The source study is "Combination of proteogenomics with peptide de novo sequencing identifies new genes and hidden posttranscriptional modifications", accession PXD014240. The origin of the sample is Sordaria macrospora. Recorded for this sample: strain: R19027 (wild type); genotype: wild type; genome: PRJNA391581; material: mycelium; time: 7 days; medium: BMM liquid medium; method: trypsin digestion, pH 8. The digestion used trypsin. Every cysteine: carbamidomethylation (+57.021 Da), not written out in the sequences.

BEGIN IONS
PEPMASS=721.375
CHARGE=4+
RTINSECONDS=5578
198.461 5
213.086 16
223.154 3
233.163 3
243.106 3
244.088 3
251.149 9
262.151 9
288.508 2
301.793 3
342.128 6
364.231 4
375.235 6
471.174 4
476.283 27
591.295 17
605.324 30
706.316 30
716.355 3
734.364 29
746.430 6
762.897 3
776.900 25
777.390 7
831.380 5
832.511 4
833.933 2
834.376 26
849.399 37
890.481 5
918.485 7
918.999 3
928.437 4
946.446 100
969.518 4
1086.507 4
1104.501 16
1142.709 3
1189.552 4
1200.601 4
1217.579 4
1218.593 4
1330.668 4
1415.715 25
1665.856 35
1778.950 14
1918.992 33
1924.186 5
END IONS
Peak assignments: 262.151 = y2 +SR | 375.235 = y3 +L | 476.283 = y4 +T | 605.324 = y5 +E | 734.364 = y6 +E | 849.399 = y7 +N[Deamidated] | 946.446 = y8 +P | 1104.501 = y10 +GT | 1217.579 = y11 +L | 1330.668 = y12 +I | 591.295 = b5 | 706.316 = b6 +D | 834.376 = b7 +Q | 1189.552 = b10 +LNQ | 1415.715 = b12 +IL | 776.900 = b13^2 +H | 1665.856 = b14 +I | 1778.950 = b15 +L | 918.485 = b16^2 +G | 716.355 = y6-18 | 831.380 = y7-18 | 928.437 = y8-18 | 1086.507 = y10-18 | 1918.992 = b17-18 | 213.086 = internal PN[Deamidated] | 223.154 = internal LH-28 | 251.149 = internal LH | 342.128 = internal PN[Deamidated]E | 364.231 = internal ILH | 471.174 = internal PN[Deamidated]EE
Candidates:
#1 GRDYVDQLNQILHILGTPN[Deamidated]EETLSR [99%]
Mods: deamidation on N19
Explained intensity: 89%
Bonds covered: 16 of 24
Protein match: Mitogen-activated protein kinase (mak1, A0A8S8ZXR9)
Protein's organism: Sordaria macrospora
Order not fixed by the main ion series: G1-V5, L8-Q10, S24-R25